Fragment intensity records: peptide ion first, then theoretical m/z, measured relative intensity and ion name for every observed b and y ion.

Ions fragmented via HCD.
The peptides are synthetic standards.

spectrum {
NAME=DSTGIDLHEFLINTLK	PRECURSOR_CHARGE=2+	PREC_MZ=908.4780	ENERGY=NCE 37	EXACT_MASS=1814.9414
147.11/100 [y(1)]
203.07/37 [b(2)]
260.20/66 [y(2)]
361.14/72 [b(4)]
361.24/54 [y(3)]
474.22/14 [b(5)]
475.29/66 [y(4)]
557.82/29 [y(9)++]
588.37/27 [y(5)]
589.25/25 [b(6)]
701.46/20 [y(6)]
702.33/13 [b(7)]
839.39/33 [b(8)]
848.52/29 [y(7)]
968.43/51 [b(9)]
977.57/37 [y(8)]
1114.63/31 [y(9)]
1115.50/42 [b(10)]
1228.58/57 [b(11)]
1341.67/22 [b(12)]
1342.74/26 [y(11)]
}

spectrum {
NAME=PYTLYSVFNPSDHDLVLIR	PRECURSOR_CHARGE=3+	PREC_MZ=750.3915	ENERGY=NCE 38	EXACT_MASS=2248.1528
175.12/36 [y(1)]
261.12/83 [b(2)]
288.20/9 [y(2)]
362.17/78 [b(3)]
401.29/24 [y(3)]
433.27/17 [y(7)++]
475.26/9 [b(4)]
490.78/5 [y(8)++]
500.36/16 [y(4)]
534.30/9 [y(9)++]
582.82/65 [y(10)++]
613.44/61 [y(5)]
638.32/3 [b(5)]
639.84/13 [y(11)++]
713.38/7 [y(12)++]
725.35/4 [b(6)]
728.47/31 [y(6)]
762.91/5 [y(13)++]
806.43/7 [y(14)++]
865.53/67 [y(7)]
980.55/18 [y(8)]
1067.58/23 [y(9)]
1164.64/100 [y(10)]
1278.68/27 [y(11)]
1425.75/24 [y(12)]
1524.82/4 [y(13)]
1611.85/4 [y(14)]
}

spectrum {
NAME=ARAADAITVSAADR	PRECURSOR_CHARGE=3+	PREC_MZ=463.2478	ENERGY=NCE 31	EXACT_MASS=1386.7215
175.12/22 [y(1)]
216.61/1 [y(4)++]
228.15/1 [b(2)]
260.13/1 [y(5)++]
278.65/3 [b(6)++]
290.15/3 [y(2)]
309.66/2 [y(6)++]
335.19/1 [b(7)++]
360.19/1 [y(7)++]
361.18/13 [y(3)]
370.22/1 [b(4)]
385.71/13 [b(8)++]
432.22/24 [y(4)]
478.76/1 [b(10)++]
485.25/24 [b(5)]
519.25/100 [y(5)]
556.28/66 [b(6)]
618.32/27 [y(6)]
669.37/31 [b(7)]
719.37/28 [y(7)]
770.42/17 [b(8)]
869.48/2 [b(9)]
}

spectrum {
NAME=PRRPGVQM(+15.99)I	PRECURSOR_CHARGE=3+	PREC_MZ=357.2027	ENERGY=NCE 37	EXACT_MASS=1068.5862
132.10/9 [y(1)]
205.63/9 [b(3)++]
254.16/10 [b(2)]
282.67/37 [b(5)++]
332.21/73 [b(6)++]
396.24/100 [b(7)++]
410.26/5 [b(3)]
564.34/3 [b(5)]
663.40/10 [b(6)]
791.46/2 [b(7)]
}

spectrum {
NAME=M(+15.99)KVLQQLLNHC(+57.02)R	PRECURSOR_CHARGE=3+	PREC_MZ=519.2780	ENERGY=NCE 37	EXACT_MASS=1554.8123
175.12/22 [y(1)]
236.61/10 [y(3)++]
276.14/16 [b(2)]
293.63/8 [y(4)++]
308.68/12 [b(5)++]
335.15/27 [y(2)]
350.17/6 [y(5)++]
372.71/5 [b(6)++]
375.21/18 [b(3)]
406.71/5 [y(6)++]
472.21/34 [y(3)]
488.29/9 [b(4)]
534.77/2 [y(8)++]
586.25/88 [y(4)]
591.31/12 [y(9)++]
616.35/14 [b(5)]
640.85/9 [y(10)++]
699.34/100 [y(5)]
744.41/16 [b(6)]
812.42/34 [y(6)]
857.49/5 [b(7)]
940.48/29 [y(7)]
1068.54/9 [y(8)]
1181.62/8 [y(9)]
}

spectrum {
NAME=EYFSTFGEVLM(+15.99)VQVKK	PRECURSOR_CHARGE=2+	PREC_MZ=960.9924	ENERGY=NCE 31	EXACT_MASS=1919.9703
147.11/10 [y(1)]
275.21/34 [y(2)]
293.11/100 [b(2)]
374.28/18 [y(3)]
440.18/31 [b(3)]
502.33/33 [y(4)]
527.21/5 [b(4)]
573.83/5 [y(10)++]
601.40/29 [y(5)]
628.26/3 [b(5)]
647.37/10 [y(11)++]
697.89/4 [y(12)++]
741.41/15 [y(13)++]
748.44/23 [y(6)]
814.94/11 [y(14)++]
861.52/36 [y(7)]
960.59/33 [y(8)]
1089.63/13 [y(9)]
1146.66/85 [y(10)]
1293.72/44 [y(11)]
1394.77/14 [y(12)]
1481.80/15 [y(13)]
}

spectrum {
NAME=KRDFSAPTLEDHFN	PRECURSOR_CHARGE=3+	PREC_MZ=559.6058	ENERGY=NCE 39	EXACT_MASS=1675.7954
133.06/24 [y(1)]
200.62/2 [b(3)++]
274.15/4 [b(4)++]
280.13/23 [y(2)]
285.20/10 [b(2)]
317.67/7 [b(5)++]
353.19/13 [b(6)++]
400.23/24 [b(3)]
401.71/8 [b(7)++]
417.19/42 [y(3)]
452.24/5 [b(8)++]
486.72/14 [y(8)++]
508.78/1 [b(9)++]
532.22/26 [y(4)]
547.30/12 [b(4)]
573.30/4 [b(10)++]
630.81/3 [b(11)++]
634.33/30 [b(5)]
661.26/31 [y(5)]
699.34/5 [b(12)++]
705.37/100 [b(6)]
774.34/30 [y(6)]
875.39/27 [y(7)]
903.47/6 [b(8)]
972.44/11 [y(8)]
1145.59/2 [b(10)]
1260.62/5 [b(11)]
}

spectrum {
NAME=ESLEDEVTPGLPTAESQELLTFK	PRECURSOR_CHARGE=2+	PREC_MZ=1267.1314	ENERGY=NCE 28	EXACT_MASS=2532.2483
147.11/2 [y(1)]
217.08/2 [b(2)]
294.18/6 [y(2)]
330.17/7 [b(3)]
395.23/11 [y(3)]
459.21/8 [b(4)]
508.31/8 [y(4)]
574.24/17 [b(5)]
621.40/4 [y(5)]
682.36/3 [y(12)++]
703.28/20 [b(6)]
750.44/3 [y(6)]
802.35/19 [b(7)]
815.94/9 [y(15)++]
866.46/6 [y(16)++]
878.50/4 [y(7)]
903.39/25 [b(8)]
965.53/8 [y(8)]
1057.47/4 [b(10)]
1094.57/4 [y(9)]
1165.61/4 [y(10)]
1170.55/11 [b(11)]
1267.61/99 [b(12)]
1363.71/69 [y(12)]
1476.79/4 [y(13)]
1533.82/8 [y(14)]
1630.87/100 [y(15)]
1731.92/24 [y(16)]
1830.98/3 [y(17)]
}

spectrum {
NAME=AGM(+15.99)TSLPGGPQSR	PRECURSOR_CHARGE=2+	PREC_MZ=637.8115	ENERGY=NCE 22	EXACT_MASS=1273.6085
175.12/1 [y(1)]
262.15/1 [y(2)]
276.10/3 [b(3)]
349.68/1 [y(7)++]
377.15/4 [b(4)]
464.18/5 [b(5)]
487.26/2 [y(4)]
544.28/2 [y(5)]
573.78/3 [y(11)++]
577.27/23 [b(6)]
601.31/3 [y(6)]
602.29/2 [y(12)++]
674.32/1 [b(7)]
698.36/100 [y(7)]
731.34/1 [b(8)]
788.36/1 [b(9)]
811.44/12 [y(8)]
898.47/7 [y(9)]
999.52/7 [y(10)]
1013.47/1 [b(11)]
1100.50/1 [b(12)]
}

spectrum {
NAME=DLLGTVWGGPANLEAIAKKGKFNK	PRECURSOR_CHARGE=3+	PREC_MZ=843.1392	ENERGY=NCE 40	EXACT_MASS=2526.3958
131.08/2 [y(2)++]
147.11/13 [y(1)]
229.12/100 [b(2)]
261.16/32 [y(2)]
342.20/23 [b(3)]
399.22/12 [b(4)]
408.22/34 [y(3)]
500.27/9 [b(5)]
536.32/14 [y(4)]
593.34/47 [y(5)]
617.37/2 [y(11)++]
721.44/40 [y(6)]
730.93/5 [y(13)++]
785.42/3 [b(7)]
814.98/6 [y(15)++]
843.49/10 [y(16)++]
849.53/24 [y(7)]
872.00/12 [y(17)++]
920.57/32 [y(8)]
965.04/9 [y(18)++]
1033.65/15 [y(9)]
1104.69/21 [y(10)]
1233.73/19 [y(11)]
1346.82/6 [y(12)]
1460.86/3 [y(13)]
}

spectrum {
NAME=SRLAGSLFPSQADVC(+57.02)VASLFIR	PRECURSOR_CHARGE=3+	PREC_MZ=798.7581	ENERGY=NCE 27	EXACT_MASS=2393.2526
175.12/11 [y(1)]
288.20/10 [y(2)]
435.27/11 [y(3)]
483.27/5 [y(8)++]
548.36/8 [y(4)]
608.33/5 [b(12)++]
635.39/16 [y(5)]
665.84/9 [b(13)++]
685.40/20 [b(7)]
706.42/47 [y(6)]
781.90/18 [y(14)++]
805.49/27 [y(7)]
832.47/100 [b(8)]
855.44/7 [y(15)++]
965.52/52 [y(8)]
1064.59/16 [y(9)]
1179.62/22 [y(10)]
1215.65/9 [b(12)]
1250.66/14 [y(11)]
1330.68/15 [b(13)]
}